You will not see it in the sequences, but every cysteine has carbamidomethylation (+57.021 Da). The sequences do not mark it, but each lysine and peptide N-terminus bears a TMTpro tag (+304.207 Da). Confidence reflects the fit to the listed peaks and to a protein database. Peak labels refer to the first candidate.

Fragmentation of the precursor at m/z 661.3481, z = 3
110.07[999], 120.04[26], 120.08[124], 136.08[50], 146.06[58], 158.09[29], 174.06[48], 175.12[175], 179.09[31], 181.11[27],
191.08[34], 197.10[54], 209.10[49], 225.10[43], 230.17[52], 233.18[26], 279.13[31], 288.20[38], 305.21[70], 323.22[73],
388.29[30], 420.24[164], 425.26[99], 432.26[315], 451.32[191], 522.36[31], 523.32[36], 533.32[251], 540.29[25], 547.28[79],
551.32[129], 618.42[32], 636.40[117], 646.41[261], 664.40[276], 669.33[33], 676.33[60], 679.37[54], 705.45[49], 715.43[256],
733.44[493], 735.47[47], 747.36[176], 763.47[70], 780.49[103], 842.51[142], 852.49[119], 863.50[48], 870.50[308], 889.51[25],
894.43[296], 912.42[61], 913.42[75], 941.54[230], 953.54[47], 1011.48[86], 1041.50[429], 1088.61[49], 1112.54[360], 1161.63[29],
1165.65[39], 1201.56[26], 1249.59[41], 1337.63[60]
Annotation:
110.07	H immonium
120.08	F immonium
158.09	y1-NH3
175.12	y1
181.11	internal-HA-CO
197.10	internal-SH-CO
209.10	internal-HA
225.10	internal-SH
305.21	cleaved tag
420.24	b1
432.26	y4
533.32	b2
547.28	y5
618.42	a3
646.41	b3
676.33	y6
705.45	a4
715.43	b4-H2O
733.44	b4
747.36	y7
842.51	a5
852.49	b5-H2O
870.50	b5
894.43	y8
941.54	b6
1041.50	y9
1088.61	b7
1112.54	y10
1249.59	y11
Best match: DLLSHAFFAEDTGVR
ID confidence: confident
Modified residues: only the fixed ones | Monoisotopic mass: 1981.0230 Da | Backbone bonds with an ion: 12 of 14 | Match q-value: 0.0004 | From protein: non-specific serine/threonine protein kinase (WNK2, A0A9F5IXS3) | Organism: Python bivittatus | Precursor neutral mass: 1981.022 Da

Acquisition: Taxonomy: Python bivittatus. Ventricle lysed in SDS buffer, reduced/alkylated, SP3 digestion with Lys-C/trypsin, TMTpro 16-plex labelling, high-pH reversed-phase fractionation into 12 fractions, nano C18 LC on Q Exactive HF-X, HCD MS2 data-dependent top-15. The sample: material: heart ventricle tissue; mixed: pooled feeding timepoints (TMT multiplex). The protease used was trypsin. Spectrometer: Q Exactive HF-X. Multiply charged fragments may be listed at their singly charged m/z, since the data were charge-deconvoluted.